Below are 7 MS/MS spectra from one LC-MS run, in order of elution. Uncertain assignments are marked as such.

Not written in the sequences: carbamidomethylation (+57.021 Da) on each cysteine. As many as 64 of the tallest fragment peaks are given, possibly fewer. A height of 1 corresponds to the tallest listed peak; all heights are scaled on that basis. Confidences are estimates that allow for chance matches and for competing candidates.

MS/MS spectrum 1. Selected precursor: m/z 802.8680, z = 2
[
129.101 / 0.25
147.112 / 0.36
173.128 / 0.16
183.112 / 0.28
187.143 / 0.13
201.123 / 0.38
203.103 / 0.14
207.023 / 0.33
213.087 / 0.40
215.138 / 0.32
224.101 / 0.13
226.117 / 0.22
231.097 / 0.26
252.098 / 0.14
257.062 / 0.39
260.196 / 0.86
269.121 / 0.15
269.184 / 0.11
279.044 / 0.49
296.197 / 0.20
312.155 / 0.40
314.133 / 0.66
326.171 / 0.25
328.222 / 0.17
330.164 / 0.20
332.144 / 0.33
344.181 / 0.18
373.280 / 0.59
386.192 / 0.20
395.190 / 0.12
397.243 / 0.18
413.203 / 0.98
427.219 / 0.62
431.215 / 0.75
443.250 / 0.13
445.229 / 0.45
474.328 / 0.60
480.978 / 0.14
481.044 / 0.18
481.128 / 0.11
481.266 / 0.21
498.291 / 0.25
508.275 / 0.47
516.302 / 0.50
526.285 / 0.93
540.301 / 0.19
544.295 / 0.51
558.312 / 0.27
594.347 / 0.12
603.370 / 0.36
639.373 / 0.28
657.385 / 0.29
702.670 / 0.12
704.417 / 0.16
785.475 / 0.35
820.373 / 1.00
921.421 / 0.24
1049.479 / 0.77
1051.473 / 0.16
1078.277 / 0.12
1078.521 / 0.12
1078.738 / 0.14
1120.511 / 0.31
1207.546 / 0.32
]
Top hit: NGPQSAGATPGPACYR isolated at M+1 [probable]
Modified residues: only the fixed ones; Bonds covered: 6 of 15; Order not fixed by the main ion series: N1-P3, G7-A8, P10-R16
Labelled peaks: b3-NH3 252.098 | b3 269.121 | y7 820.373 | y8 921.421 | y10 1049.479 | y11 1120.511 | y12 1207.546

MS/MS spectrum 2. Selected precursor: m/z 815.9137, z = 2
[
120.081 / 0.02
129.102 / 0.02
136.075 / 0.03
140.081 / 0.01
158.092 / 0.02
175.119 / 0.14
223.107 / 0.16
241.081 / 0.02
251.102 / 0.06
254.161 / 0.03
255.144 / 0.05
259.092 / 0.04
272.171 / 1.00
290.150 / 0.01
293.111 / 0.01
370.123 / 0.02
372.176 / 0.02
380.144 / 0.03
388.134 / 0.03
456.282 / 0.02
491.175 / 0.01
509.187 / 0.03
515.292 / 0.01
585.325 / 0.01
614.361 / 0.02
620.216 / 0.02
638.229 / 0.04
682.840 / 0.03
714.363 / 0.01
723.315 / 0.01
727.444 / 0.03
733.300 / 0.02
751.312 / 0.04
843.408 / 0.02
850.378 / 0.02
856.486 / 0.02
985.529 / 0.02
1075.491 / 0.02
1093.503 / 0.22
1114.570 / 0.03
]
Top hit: no reliable match

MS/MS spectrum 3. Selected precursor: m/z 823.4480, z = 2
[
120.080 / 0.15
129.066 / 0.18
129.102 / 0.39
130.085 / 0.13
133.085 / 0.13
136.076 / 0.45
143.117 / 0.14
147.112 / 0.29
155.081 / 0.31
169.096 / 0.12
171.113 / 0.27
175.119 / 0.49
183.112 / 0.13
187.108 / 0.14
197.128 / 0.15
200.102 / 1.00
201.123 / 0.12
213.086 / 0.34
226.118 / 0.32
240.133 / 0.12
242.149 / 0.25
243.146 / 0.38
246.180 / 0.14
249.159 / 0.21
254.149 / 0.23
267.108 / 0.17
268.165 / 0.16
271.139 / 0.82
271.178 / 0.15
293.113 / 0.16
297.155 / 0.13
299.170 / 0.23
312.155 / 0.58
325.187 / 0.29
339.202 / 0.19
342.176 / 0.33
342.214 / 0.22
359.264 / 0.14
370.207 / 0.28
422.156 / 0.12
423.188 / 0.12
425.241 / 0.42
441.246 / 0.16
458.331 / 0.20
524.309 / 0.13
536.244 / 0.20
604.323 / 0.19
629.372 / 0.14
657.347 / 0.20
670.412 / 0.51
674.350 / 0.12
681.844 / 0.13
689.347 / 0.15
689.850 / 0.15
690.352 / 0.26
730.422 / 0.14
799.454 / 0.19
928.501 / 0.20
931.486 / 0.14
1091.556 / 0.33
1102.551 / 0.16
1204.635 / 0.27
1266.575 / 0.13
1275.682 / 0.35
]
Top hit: AGAAVALYEEPDVLVK isolated at M+1 [secure]
Modified residues: none; Bonds covered: 13 of 15; Order not fixed by the main ion series: A1-G2, P11-D12
Labelled peaks: b2 129.066 | y1-H2O 129.102 | y1-NH3 130.085 | imm(Y) 136.076 | y1 147.112 | b3 200.102 | int. AAV 242.149 | a4 243.146 | y2 246.180 | b4 271.139 | int. GAAV 299.170 | int. PDV 312.155 | a5 342.214 | y3 359.264 | b5 370.207 | int. YEE 422.156 | int. PDVL 425.241 | b6 441.246 | y4 458.331 | int. PDVLV 524.309 | y6 670.412 | y7 799.454 | y8 928.501 | y9 1091.556 | y10 1204.635 | y11 1275.682

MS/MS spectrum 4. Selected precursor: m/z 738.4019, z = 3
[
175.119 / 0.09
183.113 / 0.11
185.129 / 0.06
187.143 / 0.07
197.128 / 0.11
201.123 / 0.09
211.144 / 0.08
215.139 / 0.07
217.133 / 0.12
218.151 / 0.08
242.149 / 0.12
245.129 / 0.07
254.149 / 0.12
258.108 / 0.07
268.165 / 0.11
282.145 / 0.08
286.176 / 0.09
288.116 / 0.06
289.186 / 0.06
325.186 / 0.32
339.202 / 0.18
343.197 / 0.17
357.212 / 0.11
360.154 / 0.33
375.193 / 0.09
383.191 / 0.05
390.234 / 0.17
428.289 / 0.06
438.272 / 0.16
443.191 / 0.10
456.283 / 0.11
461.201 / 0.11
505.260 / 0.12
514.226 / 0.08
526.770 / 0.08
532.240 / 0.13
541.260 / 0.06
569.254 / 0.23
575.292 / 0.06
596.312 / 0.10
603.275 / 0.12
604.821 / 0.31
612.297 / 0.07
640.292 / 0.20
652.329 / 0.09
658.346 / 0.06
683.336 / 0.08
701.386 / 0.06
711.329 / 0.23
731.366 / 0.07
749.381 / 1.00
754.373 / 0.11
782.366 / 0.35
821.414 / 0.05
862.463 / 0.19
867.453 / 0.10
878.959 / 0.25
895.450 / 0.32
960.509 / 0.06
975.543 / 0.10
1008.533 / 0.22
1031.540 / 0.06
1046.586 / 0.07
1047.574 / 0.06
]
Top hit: AAVTLPPSTGEAAALIPFDTAAK isolated at M+1 [secure]
Modified residues: none; Bonds covered: 12 of 22; Order not fixed by the main ion series: A1-V3, P6-A13, A22-K23
Labelled peaks: y2-NH3 201.123 | y2 218.151 | b3 242.149 | int. GEA 258.108 | int. PPS 282.145 | y3 289.186 | b4-H2O 325.186 | b4 343.197 | int. PFD 360.154 | y7(2+) 375.193 | int. PPST 383.191 | y4 390.234 | a5 428.289 | b5-H2O 438.272 | b5 456.283 | int. PFDT 461.201 | y5 505.260 | int. PFDTA 532.240 | int. PPSTGE 569.254 | int. PFDTAA 603.275 | y6 652.329 | y7-H2O 731.366 | y7 749.381 | y8 862.463 | y18(2+) 878.959 | y9 975.543 | y10 1046.586

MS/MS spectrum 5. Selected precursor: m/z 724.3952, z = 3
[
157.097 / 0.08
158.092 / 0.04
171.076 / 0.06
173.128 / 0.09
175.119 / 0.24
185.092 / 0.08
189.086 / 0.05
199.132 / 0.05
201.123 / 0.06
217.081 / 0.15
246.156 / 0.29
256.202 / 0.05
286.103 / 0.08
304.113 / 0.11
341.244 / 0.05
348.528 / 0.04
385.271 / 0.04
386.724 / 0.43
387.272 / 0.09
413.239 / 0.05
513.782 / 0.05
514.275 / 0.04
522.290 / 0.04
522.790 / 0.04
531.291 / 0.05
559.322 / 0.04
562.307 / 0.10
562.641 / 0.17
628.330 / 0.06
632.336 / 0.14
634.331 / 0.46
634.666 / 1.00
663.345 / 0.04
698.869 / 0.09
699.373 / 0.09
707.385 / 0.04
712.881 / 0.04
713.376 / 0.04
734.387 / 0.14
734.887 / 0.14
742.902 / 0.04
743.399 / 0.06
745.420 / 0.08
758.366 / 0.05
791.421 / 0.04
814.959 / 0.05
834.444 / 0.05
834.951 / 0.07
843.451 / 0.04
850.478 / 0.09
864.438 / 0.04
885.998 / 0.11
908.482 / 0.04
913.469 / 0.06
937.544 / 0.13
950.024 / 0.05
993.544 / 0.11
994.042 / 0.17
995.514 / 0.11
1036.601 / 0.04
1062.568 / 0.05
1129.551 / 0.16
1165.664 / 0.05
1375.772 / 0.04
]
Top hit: SPSQAAPRPAVISYLTVADAR isolated at M+1 [secure]
Modified residues: none; Bonds covered: 13 of 20; Order not fixed by the main ion series: S1-P2, P7-V11, V17-D19
Labelled peaks: a2 157.097 | y1-NH3 158.092 | y1 175.119 | b2 185.092 | y2 246.156 | y5 531.291 | y6 632.336 | b14(2+) 713.376 | y7 745.420 | y15(2+) 814.959 | y16(2+) 850.478 | y17(2+) 885.998 | y8 908.482 | y18(2+) 950.024 | y19(2+) 993.544 | y19(2+) 13C 994.042 | y9 995.514 | b11 1062.568

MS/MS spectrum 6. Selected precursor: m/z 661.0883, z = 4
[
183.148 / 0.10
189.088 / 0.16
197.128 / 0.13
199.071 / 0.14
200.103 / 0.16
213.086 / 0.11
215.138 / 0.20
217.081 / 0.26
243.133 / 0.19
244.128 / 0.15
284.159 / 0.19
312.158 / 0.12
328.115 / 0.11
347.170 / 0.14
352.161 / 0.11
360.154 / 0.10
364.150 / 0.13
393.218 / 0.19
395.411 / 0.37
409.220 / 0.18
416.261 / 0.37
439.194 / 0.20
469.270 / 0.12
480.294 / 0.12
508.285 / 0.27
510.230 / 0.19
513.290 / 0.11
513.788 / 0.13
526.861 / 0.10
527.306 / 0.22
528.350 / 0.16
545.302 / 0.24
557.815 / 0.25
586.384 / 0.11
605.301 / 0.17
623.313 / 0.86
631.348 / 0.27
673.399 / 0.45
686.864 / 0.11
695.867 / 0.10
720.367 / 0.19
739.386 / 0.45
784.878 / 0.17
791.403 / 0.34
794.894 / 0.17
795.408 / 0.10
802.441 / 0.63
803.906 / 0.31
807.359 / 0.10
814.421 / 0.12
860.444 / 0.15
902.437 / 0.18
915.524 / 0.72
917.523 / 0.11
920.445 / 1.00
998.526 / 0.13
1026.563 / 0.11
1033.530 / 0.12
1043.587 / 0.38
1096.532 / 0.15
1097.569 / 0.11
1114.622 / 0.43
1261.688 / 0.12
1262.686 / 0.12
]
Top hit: IASHVDPAELESEFAQLEKEGLAR isolated at M+2 [secure]
Modified residues: none; Bonds covered: 17 of 23; Order not fixed by the main ion series: I1-H4, G21-R24
Labelled peaks: int. ES-CO 189.088 | int. ES-H2O 199.071 | int. AQ 200.103 | int. DP 213.086 | int. EL-CO 215.138 | int. ES 217.081 | int. EL 243.133 | b6(2+) 312.158 | int. FAQ 347.170 | int. HVD 352.161 | int. SEF 364.150 | b4 409.220 | y4 416.261 | int. SHVD 439.194 | a5 480.294 | b5 508.285 | y9-H2O(2+) 513.290 | y9-H2O(2+) 13C 513.788 | y5 545.302 | y10(2+) 557.815 | b6-H2O 605.301 | b6 623.313 | y11(2+) 631.348 | y6 673.399 | y12-H2O(2+) 686.864 | y12(2+) 695.867 | b7 720.367 | y13(2+) 739.386 | b8 791.403 | y14-H2O(2+) 794.894 | y7 802.441 | y14(2+) 803.906 | y15(2+) 860.444 | b9-H2O 902.437 | y8 915.524 | b9 920.445 | y9-NH3 1026.563 | b10 1033.530 | y9 1043.587 | y10 1114.622 | y11 1261.688 | y11 13C 1262.686

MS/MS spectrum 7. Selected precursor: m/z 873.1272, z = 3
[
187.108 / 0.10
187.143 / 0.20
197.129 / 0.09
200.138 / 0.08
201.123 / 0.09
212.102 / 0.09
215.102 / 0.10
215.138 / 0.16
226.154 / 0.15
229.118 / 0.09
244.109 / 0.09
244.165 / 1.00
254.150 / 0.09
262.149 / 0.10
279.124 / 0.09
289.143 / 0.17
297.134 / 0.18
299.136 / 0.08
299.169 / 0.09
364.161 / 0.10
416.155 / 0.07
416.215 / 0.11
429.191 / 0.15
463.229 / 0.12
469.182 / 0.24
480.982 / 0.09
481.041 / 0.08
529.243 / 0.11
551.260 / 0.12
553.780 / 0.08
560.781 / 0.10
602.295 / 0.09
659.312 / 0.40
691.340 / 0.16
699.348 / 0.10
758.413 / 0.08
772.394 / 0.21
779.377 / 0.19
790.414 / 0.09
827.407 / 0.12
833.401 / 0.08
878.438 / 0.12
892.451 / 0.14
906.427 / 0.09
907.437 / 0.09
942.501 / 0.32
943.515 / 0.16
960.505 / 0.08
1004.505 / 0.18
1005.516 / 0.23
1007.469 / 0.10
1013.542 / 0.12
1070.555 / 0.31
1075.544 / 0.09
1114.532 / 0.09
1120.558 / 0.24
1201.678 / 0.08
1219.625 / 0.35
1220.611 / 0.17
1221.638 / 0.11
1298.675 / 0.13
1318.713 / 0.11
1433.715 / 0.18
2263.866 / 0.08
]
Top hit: LTGSAPEHVIDVVDLGAGLLGWGDPK isolated at M+1 [secure]
Modified residues: none; Bonds covered: 14 of 25; Order not fixed by the main ion series: L1-T2, G3-V9, I10-D11, G18-L19, G23-D24, P25-K26
Labelled peaks: int. DV-CO 187.108 | a2 187.143 | b2-H2O 197.129 | int. ID-CO 201.123 | int. DV 215.102 | b2 215.138 | y2-H2O 226.154 | int. ID 229.118 | int. GW 244.109 | y2 244.165 | b3-H2O 254.150 | int. LGAG 299.169 | int. PEH 364.161 | int. GWGD 416.155 | y4 416.215 | int. PEHV 463.229 | b11(2+) 560.781 | y5 602.295 | y6 659.312 | int. PEHVID 691.340 | y7 772.394 | b9 892.451 | y9 942.501 | y10 1013.542 | y11 1070.555 | b11 1120.558 | b12 1219.625 | y13 1298.675 | b13 1318.713 | b14 1433.715

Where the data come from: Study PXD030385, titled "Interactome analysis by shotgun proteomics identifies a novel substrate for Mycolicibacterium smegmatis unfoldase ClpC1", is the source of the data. Derived from Mycolicibacterium smegmatis MC2 155. Conditions of this sample: strain: MC2155; treatment: anti-FLAG co-immunoprecipitation. The digesting enzyme was trypsin. Spectra from Q Exactive.